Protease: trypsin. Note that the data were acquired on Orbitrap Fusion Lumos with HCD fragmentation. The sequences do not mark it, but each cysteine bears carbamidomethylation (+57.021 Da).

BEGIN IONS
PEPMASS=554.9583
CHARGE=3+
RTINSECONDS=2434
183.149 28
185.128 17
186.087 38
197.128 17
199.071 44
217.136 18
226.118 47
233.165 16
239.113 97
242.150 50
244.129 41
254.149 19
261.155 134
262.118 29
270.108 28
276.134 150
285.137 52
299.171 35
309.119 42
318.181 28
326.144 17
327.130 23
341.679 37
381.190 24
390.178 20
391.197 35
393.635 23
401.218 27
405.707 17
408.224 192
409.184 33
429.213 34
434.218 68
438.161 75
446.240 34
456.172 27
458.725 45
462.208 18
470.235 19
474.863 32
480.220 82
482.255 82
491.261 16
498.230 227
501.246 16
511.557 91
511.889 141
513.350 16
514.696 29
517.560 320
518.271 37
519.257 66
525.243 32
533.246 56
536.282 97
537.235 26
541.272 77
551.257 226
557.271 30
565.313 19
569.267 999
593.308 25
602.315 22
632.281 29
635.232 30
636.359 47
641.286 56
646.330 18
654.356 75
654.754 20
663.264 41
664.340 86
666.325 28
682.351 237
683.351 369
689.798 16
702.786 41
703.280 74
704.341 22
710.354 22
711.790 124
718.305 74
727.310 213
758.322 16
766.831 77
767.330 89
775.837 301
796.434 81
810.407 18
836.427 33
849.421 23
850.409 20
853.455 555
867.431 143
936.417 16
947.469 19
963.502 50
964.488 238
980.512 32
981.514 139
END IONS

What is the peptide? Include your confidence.
HTSTAAIQGLFQFNK (prob. 0.99)

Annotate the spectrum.
internal-AI 185.128, internal-QG 186.087, b2 239.113, internal-IQ 242.150, y2-NH3 244.129, y2 261.155, internal-FN 262.118, b6-H2O++ 276.134, b6++ 285.137, internal-IQG 299.171, internal-GLF 318.181, b3 326.144, b7++ 341.679, internal-QFN 390.178, y3-NH3 391.197, b8++ 405.707, y3 408.224, b4-H2O 409.184, b9++ 434.218, internal-QGLF 446.240, a5 470.235, b5-H2O 480.220, y8++ 491.261, b5 498.230, y4-H2O 518.271, y4-NH3 519.257, y4 536.282, a6 541.272, b6-H2O 551.257, b6 569.267, a7 654.356, b7-H2O 664.340, y5-NH3 666.325, b7 682.351, y5 683.351, y6 796.434, b8 810.407, y7-NH3 836.427, b9-H2O 849.421, b9-NH3 850.409, y7 853.455, b9 867.431, y8-NH3 964.488, b10 980.512, y8 981.514

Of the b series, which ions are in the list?
b2, b3, b5, b6, b7, b8, b9 and b10.